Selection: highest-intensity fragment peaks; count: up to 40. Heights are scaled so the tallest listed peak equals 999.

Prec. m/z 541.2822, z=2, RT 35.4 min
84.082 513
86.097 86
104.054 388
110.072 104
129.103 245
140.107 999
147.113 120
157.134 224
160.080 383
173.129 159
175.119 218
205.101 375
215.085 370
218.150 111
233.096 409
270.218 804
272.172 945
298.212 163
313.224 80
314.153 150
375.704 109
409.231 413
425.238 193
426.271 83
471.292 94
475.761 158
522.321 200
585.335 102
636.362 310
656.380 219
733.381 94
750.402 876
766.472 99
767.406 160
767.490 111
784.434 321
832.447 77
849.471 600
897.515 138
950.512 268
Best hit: MTVNNLHPR
Match probability: 0.99
Monoisotopic mass: 1080.5498 Da; Matched intensity: 54%; Bonds covered: 7 of 8; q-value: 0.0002; Protein match: Polymerase delta-interacting protein 3 (POLDIP3, Q9BY77); Species: Homo sapiens; Observed mass: 1080.550 Da; Residues the ladder does not order: N5-L6
Identified fragments:
86.10,immonium L/I
104.05,immonium M
110.07,immonium H
175.12,y1
205.10,a2
215.09,b2-H2O
233.10,b2
272.17,y2
314.15,b3-H2O
375.70,y6(2+)
409.23,y3
425.24,y7(2+)
475.76,y8(2+)
636.36,y5
733.38,y6-NH3
750.40,y6
832.45,y7-NH3
849.47,y7
950.51,y8

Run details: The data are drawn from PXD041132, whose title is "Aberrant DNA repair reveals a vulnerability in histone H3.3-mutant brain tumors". The sample was prepared from Homo sapiens. Sample conditions: strain: U2OS; material: cells (histone gel bands from total extract). Proteolysis: trypsin. MS/MS on Q Exactive HF, fragmentation by HCD.